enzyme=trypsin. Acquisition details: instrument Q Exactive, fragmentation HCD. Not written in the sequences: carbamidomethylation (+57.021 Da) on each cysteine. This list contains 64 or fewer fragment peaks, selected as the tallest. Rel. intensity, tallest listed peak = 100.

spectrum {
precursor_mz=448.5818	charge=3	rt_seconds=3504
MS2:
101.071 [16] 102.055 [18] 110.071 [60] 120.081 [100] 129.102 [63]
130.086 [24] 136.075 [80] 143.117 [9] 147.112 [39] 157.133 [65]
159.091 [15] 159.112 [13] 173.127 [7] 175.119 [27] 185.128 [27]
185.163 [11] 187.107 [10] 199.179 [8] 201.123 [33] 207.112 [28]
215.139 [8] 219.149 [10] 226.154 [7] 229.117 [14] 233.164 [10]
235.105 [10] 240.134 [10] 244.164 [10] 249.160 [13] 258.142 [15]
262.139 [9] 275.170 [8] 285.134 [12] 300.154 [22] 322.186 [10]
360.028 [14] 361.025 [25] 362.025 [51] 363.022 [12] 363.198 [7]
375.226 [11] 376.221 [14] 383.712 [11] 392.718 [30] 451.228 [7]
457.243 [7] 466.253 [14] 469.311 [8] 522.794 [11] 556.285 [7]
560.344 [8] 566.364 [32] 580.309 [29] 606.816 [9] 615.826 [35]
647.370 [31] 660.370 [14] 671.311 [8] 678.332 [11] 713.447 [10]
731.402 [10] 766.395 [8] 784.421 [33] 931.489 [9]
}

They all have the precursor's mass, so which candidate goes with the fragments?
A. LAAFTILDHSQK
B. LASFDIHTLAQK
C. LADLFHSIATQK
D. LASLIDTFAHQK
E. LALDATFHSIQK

The answer is LADLFHSIATQK, option C. Matched b and y ions: 5 for A, 6 for B, 14 for C, 5 for D and 7 for E.

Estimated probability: 0.99
Peak assignments:
* 120.081 = imm(F)
* 157.133 = a2
* 129.102 = y1-H2O
* 110.071 = imm(H)
* 147.112 = y1
* 615.826 = y11(2+)
* 784.421 = y7
* 201.123 = internal SI
* 647.370 = y6
* 392.718 = y7(2+)
* 580.309 = y10(2+)
* 185.128 = b2
* 130.086 = y1-NH3
* 300.154 = b3
* 101.071 = imm(Q)
* 258.142 = y2-NH3
* 376.221 = y3
* 466.253 = y8(2+)
* 229.117 = internal DL
* 285.134 = internal FH
* 383.712 = y7-H2O(2+)
* 522.794 = y9(2+)
* 931.489 = y8
* 606.816 = y11-H2O(2+)
* 560.344 = y5
* 275.170 = y2
* 173.127 = internal SI-CO
* 457.243 = y8-H2O(2+)